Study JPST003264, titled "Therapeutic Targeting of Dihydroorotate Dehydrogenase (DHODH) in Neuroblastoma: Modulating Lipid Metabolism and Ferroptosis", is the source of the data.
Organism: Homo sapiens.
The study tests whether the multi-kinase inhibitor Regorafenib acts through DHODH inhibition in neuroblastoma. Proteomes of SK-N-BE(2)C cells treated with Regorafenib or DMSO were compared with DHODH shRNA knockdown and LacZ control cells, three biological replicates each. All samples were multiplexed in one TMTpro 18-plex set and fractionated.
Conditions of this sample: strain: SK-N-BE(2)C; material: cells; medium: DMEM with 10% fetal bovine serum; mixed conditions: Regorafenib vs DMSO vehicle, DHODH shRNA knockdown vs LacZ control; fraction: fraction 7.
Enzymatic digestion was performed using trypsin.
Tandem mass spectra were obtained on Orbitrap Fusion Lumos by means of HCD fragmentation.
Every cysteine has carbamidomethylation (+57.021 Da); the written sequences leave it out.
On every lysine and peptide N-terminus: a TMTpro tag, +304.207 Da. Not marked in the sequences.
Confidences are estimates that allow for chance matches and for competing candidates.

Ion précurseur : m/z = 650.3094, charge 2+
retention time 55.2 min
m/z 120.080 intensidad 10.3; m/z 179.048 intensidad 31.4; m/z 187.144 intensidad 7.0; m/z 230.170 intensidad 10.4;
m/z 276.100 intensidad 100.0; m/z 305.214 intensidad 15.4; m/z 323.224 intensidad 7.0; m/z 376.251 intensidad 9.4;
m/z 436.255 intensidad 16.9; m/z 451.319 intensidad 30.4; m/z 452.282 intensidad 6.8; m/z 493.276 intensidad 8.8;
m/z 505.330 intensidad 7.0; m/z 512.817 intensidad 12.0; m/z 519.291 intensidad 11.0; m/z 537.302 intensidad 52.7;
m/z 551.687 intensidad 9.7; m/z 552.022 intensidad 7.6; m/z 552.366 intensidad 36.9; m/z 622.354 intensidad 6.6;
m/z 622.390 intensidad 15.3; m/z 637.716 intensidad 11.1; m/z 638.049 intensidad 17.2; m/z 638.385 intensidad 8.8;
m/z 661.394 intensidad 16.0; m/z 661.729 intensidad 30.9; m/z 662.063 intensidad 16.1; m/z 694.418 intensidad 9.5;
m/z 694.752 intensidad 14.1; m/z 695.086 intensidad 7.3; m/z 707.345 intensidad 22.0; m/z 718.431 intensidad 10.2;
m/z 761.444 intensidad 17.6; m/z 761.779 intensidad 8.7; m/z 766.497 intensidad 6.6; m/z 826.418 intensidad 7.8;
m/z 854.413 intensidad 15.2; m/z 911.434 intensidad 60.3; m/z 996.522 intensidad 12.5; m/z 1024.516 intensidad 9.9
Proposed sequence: ACGNFGIPC
Probability: 99%
Modifications: only the fixed ones | Molecular formula: C49[13C]7H87N13[15N]2O16S2 | Calculated monoisotopic mass: 1298.6072 Da | Backbone bonds with an ion: 6 of 8 | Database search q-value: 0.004 | From protein: Bifunctional phosphoribosylaminoimidazole carboxylase/phosphoribosylaminoimidazole succinocarboxamide synthetase (PAICS, P22234) | Position in protein: 287-295 | Taxon: Homo sapiens | Precursor neutral mass: 1298.604 Da | Termini: one end was not made by the enzyme | Order taken from the database: C2-N4
Peak annotations:
m/z 120.080 intensidad 10.3 "immonium F"; m/z 179.048 intensidad 31.4 "y1"; m/z 187.144 intensidad 7.0 "none"; m/z 230.170 intensidad 10.4 "none";
m/z 276.100 intensidad 100.0 "y2"; m/z 305.214 intensidad 15.4 "tag ion"; m/z 323.224 intensidad 7.0 "none"; m/z 376.251 intensidad 9.4 "b1";
m/z 436.255 intensidad 16.9 "none"; m/z 451.319 intensidad 30.4 "none"; m/z 452.282 intensidad 6.8 "none"; m/z 493.276 intensidad 8.8 "none";
m/z 505.330 intensidad 7.0 "none"; m/z 512.817 intensidad 12.0 "none"; m/z 519.291 intensidad 11.0 "none"; m/z 537.302 intensidad 52.7 "none";
m/z 551.687 intensidad 9.7 "none"; m/z 552.022 intensidad 7.6 "none"; m/z 552.366 intensidad 36.9 "none"; m/z 622.354 intensidad 6.6 "none";
m/z 622.390 intensidad 15.3 "none"; m/z 637.716 intensidad 11.1 "none"; m/z 638.049 intensidad 17.2 "none"; m/z 638.385 intensidad 8.8 "none";
m/z 661.394 intensidad 16.0 "none"; m/z 661.729 intensidad 30.9 "none"; m/z 662.063 intensidad 16.1 "none"; m/z 694.418 intensidad 9.5 "none";
m/z 694.752 intensidad 14.1 "none"; m/z 695.086 intensidad 7.3 "none"; m/z 707.345 intensidad 22.0 "b4"; m/z 718.431 intensidad 10.2 "none";
m/z 761.444 intensidad 17.6 "none"; m/z 761.779 intensidad 8.7 "none"; m/z 766.497 intensidad 6.6 "none"; m/z 826.418 intensidad 7.8 "a5";
m/z 854.413 intensidad 15.2 "b5"; m/z 911.434 intensidad 60.3 "b6"; m/z 996.522 intensidad 12.5 "a7"; m/z 1024.516 intensidad 9.9 "b7"